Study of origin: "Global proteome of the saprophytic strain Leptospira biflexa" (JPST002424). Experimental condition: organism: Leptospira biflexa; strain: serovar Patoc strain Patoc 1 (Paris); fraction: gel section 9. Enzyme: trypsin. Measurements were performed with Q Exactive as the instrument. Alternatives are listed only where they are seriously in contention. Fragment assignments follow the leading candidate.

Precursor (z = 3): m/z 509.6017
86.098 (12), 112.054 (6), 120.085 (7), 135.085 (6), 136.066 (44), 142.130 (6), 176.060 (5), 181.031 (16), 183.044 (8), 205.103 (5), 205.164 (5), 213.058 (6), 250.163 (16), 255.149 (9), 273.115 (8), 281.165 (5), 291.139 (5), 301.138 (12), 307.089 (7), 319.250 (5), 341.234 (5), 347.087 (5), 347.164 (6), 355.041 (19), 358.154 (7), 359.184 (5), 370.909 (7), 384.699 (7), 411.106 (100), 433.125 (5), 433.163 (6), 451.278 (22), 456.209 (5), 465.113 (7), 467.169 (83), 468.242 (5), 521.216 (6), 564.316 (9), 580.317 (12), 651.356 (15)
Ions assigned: 451.278 is y3; 580.317 is y4; 651.356 is y5; 301.138 is b2; 358.154 is b3; 521.216 is b4; 86.098 is immonium L/I
Peptide: NWGYLELAEYLR, 0.99
PTMs: none; Bonds covered: 6 of 11; Measured neutral mass: 1525.783 Da; Stretches of unproven order: N1-W2, L5-L7, Y10-R12